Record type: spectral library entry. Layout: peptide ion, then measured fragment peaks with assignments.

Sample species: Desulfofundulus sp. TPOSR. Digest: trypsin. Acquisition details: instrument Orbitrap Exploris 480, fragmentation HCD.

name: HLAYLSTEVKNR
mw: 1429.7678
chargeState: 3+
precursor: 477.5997
peak_mz: [101.071, 102.055, 110.072, 120.082, 129.103, 136.076, 161.094, 175.120, 183.150, 207.114, 221.129, 223.156, 226.156, 235.110, 248.637, 251.151, 258.668, 289.163, 304.178, 305.179, 314.184, 322.190, 344.699, 348.198, 353.705, 359.207, 361.721, 372.191, 373.713, 397.239, 417.263, 434.224, 456.193, 465.927, 471.593, 471.930, 473.774, 482.754, 485.252, 496.265, 516.328, 552.326, 589.312, 590.822, 595.325, 598.340, 609.345, 630.345, 645.373, 652.367, 665.406, 667.360, 680.385, 680.879, 685.381, 706.403, 722.439, 743.373, 746.423, 793.465, 833.454, 946.520, 947.483, 964.503]
int: [8, 19, 66, 8, 79, 51, 14, 17, 11, 12, 67, 29, 27, 14, 16, 34, 12, 13, 8, 8, 8, 12, 9, 12, 100, 11, 21, 12, 11, 11, 29, 10, 12, 8, 10, 12, 12, 17, 45, 30, 46, 11, 37, 25, 15, 19, 18, 10, 35, 11, 9, 18, 14, 8, 8, 97, 25, 9, 29, 19, 46, 19, 10, 38]
assignment: [null, "immonium E", "immonium H", null, null, "immonium Y", null, "y1+", null, "internal AY-CO", null, "a2+", null, "internal AY", null, "b2+", "y4++", "y2+", "b3-H2O+", null, "y5-H2O++", "b3+", null, null, null, null, null, null, "y6++", null, "y3+", null, null, null, "p-H2O+++", "p-NH3+++", "y8++", null, "b4+", null, "y4+", null, null, "y10++", null, "b5+", null, null, "y5+", null, null, "b6-H2O+", null, null, "b6+", null, null, null, "y6+", null, "y7+", null, null, null]
Confidence: 99%

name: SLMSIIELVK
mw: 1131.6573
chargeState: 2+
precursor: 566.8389
peak_mz: [104.053, 104.181, 129.103, 136.076, 147.114, 148.260, 151.342, 173.129, 175.120, 201.124, 225.504, 243.132, 359.271, 443.254, 447.794, 488.309, 549.309, 601.394, 638.363, 714.489, 735.900, 742.923, 801.516, 932.552]
int: [25, 5, 5, 9, 6, 5, 5, 100, 7, 38, 4, 7, 8, 7, 5, 11, 7, 20, 6, 9, 12, 6, 52, 45]
assignment: ["immonium M", null, "y1-H2O+", null, "y1+", null, null, "a2+", null, "b2+", null, null, "y3+", "internal SIIE", null, "y4+", null, "y5+", null, "y6+", null, null, "y7+", "y8+"]
Confidence: 99%

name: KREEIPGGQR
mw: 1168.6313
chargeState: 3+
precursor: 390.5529
peak_mz: [102.056, 110.072, 120.082, 129.067, 129.103, 136.076, 155.083, 175.120, 216.099, 235.109, 249.148, 249.639, 257.606, 257.642, 257.676, 263.145, 263.636, 268.179, 272.149, 305.690, 306.181, 314.694, 319.688, 320.179, 320.676, 328.691, 333.191, 340.205, 357.516, 358.181, 360.200, 363.221, 381.721, 382.210, 384.187, 385.211, 400.198, 402.286, 414.248, 417.150, 417.222, 425.266, 454.245, 467.235, 470.757, 496.266, 497.248, 498.261, 500.287, 514.275, 516.294, 518.307, 521.781, 525.281, 526.266, 535.276, 535.768, 543.291, 565.347, 627.363, 628.380, 639.347, 640.348, 656.376]
int: [3, 3, 1, 2, 2, 1, 2, 7, 2, 2, 3, 4, 1, 72, 2, 2, 9, 2, 9, 3, 8, 85, 1, 2, 7, 10, 1, 2, 3, 2, 7, 4, 2, 2, 3, 3, 2, 2, 2, 2, 55, 2, 2, 5, 3, 1, 6, 3, 2, 100, 2, 3, 3, 2, 12, 3, 2, 43, 6, 1, 18, 4, 6, 23]
assignment: ["immonium E", null, null, null, null, null, "internal PG", "y1+", null, null, null, null, null, "y5++", null, "b4-H2O++", "b4-NH3++", "b2-NH3+", "b4++", null, null, null, "b5-H2O++", "b5-NH3++", null, "b5++", null, null, null, null, "y3+", null, null, null, null, null, "y4-NH3+", null, "b3+", null, "y4+", null, null, null, null, null, "y5-NH3+", null, null, "y5+", null, null, null, "b4-H2O+", "b4-NH3+", null, null, "b4+", null, "y6+", "a5+", "b5-NH3+", null, "b5+"]
Confidence: 99%